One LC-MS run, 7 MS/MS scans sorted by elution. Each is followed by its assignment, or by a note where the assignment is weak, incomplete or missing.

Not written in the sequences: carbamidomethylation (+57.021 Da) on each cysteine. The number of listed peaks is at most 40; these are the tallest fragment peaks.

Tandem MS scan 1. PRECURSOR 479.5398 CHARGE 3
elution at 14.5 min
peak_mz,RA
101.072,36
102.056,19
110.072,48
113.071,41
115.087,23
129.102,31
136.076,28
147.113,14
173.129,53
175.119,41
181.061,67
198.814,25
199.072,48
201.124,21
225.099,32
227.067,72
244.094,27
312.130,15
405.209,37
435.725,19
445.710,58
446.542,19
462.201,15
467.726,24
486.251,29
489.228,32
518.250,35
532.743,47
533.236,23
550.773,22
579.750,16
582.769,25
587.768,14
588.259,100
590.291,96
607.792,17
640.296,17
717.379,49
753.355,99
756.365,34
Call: QDQ[Deamidated]SSHYGQTER - fair, 75%; alternatively Q[Deamidated]DQSSHYGQTER - speculative, 25%
Positional isomers that this scan does not fully resolve.
Organism: Homo sapiens
Measured neutral mass: 1435.598 Da
Labelled peaks for the first candidate: {"101.07": "a(1)+", "102.06": "immonium E", "110.07": "immonium H", "136.08": "immonium Y", "175.12": "y(1)+", "225.10": "internal-SH", "227.07": "b(2)-NH3+", "244.09": "b(2)+", "312.13": "internal-SSH", "405.21": "y(3)+", "445.71": "y(7)++", "489.23": "y(8)++", "532.74": "y(9)++", "588.26": "y(10)-H2O++", "590.29": "y(5)+", "753.36": "y(6)+"}

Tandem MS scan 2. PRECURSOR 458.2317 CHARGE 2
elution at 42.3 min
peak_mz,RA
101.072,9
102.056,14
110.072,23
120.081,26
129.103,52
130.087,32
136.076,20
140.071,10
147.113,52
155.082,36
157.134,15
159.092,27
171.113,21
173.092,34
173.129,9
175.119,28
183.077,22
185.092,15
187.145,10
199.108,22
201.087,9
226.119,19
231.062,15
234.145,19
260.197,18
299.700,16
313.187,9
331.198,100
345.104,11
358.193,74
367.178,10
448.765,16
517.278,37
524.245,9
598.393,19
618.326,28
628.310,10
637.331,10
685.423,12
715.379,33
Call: Q[Deamidated]APTWPSK - firm, 99%
Calculated mass: 914.4498 Da
Explained intensity: 63%
Organism: Homo sapiens
Measured neutral mass: 914.449 Da
Labelled peaks: {"102.06": "a(1)+", "129.10": "y(1)-H2O+", "130.09": "y(1)-NH3+", "147.11": "y(1)+", "159.09": "immonium W", "171.11": "internal-PT-CO", "173.09": "a(2)+", "183.08": "b(2)-H2O+", "185.09": "internal-PS", "199.11": "internal-PT", "201.09": "b(2)+", "234.15": "y(2)+", "313.19": "y(3)-H2O+", "331.20": "y(3)+", "358.19": "y(6)++", "517.28": "y(4)+", "618.33": "y(5)+", "715.38": "y(6)+"}

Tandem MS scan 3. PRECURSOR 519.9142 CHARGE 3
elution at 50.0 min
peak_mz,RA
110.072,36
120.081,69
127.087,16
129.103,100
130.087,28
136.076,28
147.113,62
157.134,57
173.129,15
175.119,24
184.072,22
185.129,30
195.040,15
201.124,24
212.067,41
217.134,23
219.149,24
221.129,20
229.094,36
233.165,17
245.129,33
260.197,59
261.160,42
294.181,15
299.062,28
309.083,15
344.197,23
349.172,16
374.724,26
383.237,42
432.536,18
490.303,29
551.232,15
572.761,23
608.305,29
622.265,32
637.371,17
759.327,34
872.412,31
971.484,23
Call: NNNPFVIHASDSDK - firm, 99%
Calculated mass: 1556.7219 Da
Explained intensity: 46%
Organism: Homo sapiens
Measured neutral mass: 1556.721 Da
Labelled peaks: {"110.07": "immonium H", "120.08": "immonium F", "129.10": "y(1)-H2O+", "130.09": "y(1)-NH3+", "147.11": "y(1)+", "212.07": "b(2)-NH3+", "229.09": "b(2)+", "344.20": "internal-PFV", "349.17": "y(3)+", "551.23": "y(5)+", "608.31": "y(11)++", "622.27": "y(6)+", "759.33": "y(7)+", "872.41": "y(8)+", "971.48": "y(9)+"}

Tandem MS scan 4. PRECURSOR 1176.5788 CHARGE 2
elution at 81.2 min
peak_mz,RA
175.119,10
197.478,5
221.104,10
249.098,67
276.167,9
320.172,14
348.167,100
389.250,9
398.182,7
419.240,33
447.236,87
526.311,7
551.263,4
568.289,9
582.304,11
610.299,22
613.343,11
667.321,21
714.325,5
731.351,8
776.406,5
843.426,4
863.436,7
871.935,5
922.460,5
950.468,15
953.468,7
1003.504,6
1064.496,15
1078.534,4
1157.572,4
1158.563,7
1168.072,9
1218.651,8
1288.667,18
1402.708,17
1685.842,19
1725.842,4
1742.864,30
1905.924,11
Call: [Gln->pyro-Glu]-QHVVYGPWNLPQSSYSHLTR - firm, 99%
Calculated mass: 2351.1447 Da
Explained intensity: 88%
Organism: Homo sapiens
Measured neutral mass: 2351.143 Da
Labelled peaks: {"175.12": "y(1)+", "221.10": "a(2)+", "249.10": "b(2)+", "276.17": "y(2)+", "320.17": "a(3)+", "348.17": "b(3)+", "389.25": "y(3)+", "398.18": "internal-PWN", "419.24": "a(4)+", "447.24": "b(4)+", "526.31": "y(4)+", "582.30": "a(5)+", "610.30": "b(5)+", "613.34": "y(5)+", "667.32": "b(6)+", "776.41": "y(6)+", "843.43": "y(14)++", "863.44": "y(7)+", "871.94": "y(15)++", "953.47": "y(16)++", "1064.50": "b(9)+", "1078.53": "y(9)+", "1157.57": "y(10)-H2O+", "1158.56": "y(10)-NH3+", "1168.07": "precursor-NH3++", "1288.67": "y(11)+", "1685.84": "y(14)+", "1725.84": "y(15)-NH3+", "1742.86": "y(15)+", "1905.92": "y(16)+"}

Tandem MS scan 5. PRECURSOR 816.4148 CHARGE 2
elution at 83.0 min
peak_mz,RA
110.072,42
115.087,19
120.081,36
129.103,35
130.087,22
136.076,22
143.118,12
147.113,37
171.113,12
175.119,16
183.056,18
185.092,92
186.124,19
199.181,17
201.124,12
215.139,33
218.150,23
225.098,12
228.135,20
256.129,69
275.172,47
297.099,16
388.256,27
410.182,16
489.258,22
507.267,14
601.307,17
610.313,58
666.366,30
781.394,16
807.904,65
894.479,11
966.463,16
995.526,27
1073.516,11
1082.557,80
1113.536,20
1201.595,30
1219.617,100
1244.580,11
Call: [Carbamyl]-AAARHSTLDFMLGAK - good, 90%
Calculated mass: 1630.8250 Da
Explained intensity: 66%
Organism: Homo sapiens
Measured neutral mass: 1630.815 Da
Labelled peaks: {"110.07": "immonium H", "120.08": "immonium F", "129.10": "y(1)-H2O+", "130.09": "y(1)-NH3+", "143.12": "internal-LG-CO", "147.11": "y(1)+", "171.11": "internal-LG", "201.12": "y(2)-NH3+", "215.14": "internal-TL", "218.15": "y(2)+", "225.10": "internal-HS", "275.17": "y(3)+", "388.26": "y(4)+", "489.26": "y(9)-H2O++", "601.31": "y(11)-H2O++", "610.31": "y(11)++", "666.37": "y(6)+", "781.39": "y(7)+", "807.90": "precursor-NH3++", "894.48": "y(8)+", "995.53": "y(9)+", "1082.56": "y(10)+", "1219.62": "y(11)+", "1244.58": "b(11)+"}

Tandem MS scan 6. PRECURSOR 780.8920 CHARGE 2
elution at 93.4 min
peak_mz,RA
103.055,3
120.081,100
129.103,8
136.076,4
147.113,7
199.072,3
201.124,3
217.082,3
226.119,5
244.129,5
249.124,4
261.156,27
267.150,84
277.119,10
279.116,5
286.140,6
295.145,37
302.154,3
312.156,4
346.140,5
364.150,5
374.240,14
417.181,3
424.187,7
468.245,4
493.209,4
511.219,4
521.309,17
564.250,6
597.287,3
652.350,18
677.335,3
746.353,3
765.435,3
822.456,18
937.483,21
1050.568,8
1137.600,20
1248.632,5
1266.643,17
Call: FFQ[Deamidated]SLDGIMFINK - firm, 99%
Calculated mass: 1559.7694 Da
Explained intensity: 93%
Organism: Homo sapiens
Measured neutral mass: 1559.769 Da
Labelled peaks: {"120.08": "immonium F", "129.10": "y(1)-H2O+", "147.11": "y(1)+", "199.07": "internal-Q[Deamidated]S-H2O", "201.12": "internal-SL", "217.08": "internal-Q[Deamidated]S", "244.13": "y(2)-NH3+", "249.12": "internal-FQ[Deamidated]-CO", "261.16": "y(2)+", "267.15": "a(2)+", "277.12": "internal-FQ[Deamidated]", "279.12": "internal-MF", "286.14": "internal-LDG", "295.15": "b(2)+", "302.15": "internal-GIM", "346.14": "internal-FQ[Deamidated]S-H2O", "364.15": "internal-FQ[Deamidated]S", "374.24": "y(3)+", "417.18": "internal-DGIM", "424.19": "b(3)+", "493.21": "b(4)-H2O+", "511.22": "b(4)+", "521.31": "y(4)+", "652.35": "y(5)+", "765.44": "y(6)+", "822.46": "y(7)+", "937.48": "y(8)+", "1050.57": "y(9)+", "1137.60": "y(10)+", "1248.63": "y(11)-H2O+", "1266.64": "y(11)+"}

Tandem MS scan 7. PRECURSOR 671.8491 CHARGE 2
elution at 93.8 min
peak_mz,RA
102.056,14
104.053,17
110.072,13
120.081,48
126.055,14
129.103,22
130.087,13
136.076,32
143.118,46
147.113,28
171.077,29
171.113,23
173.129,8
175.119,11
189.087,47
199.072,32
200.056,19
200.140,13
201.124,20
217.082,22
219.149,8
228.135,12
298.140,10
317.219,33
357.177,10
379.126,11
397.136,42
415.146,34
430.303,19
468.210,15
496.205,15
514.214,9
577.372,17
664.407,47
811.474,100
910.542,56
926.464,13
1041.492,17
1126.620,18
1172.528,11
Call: ESN[Deamidated]TVFSFLGLK - firm, 99%
Calculated mass: 1341.6816 Da
Explained intensity: 68%
Organism: Homo sapiens
Measured neutral mass: 1341.684 Da
Labelled peaks: {"102.06": "a(1)+", "120.08": "immonium F", "129.10": "y(1)-H2O+", "130.09": "y(1)-NH3+", "143.12": "internal-LG-CO", "147.11": "y(1)+", "171.11": "internal-LG", "173.13": "internal-TV-CO", "189.09": "a(2)+", "199.07": "b(2)-H2O+", "201.12": "internal-TV", "217.08": "b(2)+", "317.22": "y(3)+", "415.15": "b(4)-H2O+", "430.30": "y(4)+", "514.21": "b(5)-H2O+", "577.37": "y(5)+", "664.41": "y(6)+", "811.47": "y(7)+", "910.54": "y(8)+", "1126.62": "y(10)+"}

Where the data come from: The sample was taken from Homo sapiens. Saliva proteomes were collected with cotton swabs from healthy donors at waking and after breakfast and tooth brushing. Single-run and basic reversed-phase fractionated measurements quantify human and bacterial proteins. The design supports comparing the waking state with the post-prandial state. Sample conditions: material: saliva; clinical group: healthy; fraction: 2. Proteolysis was carried out with trypsin. Fragmentation type: HCD.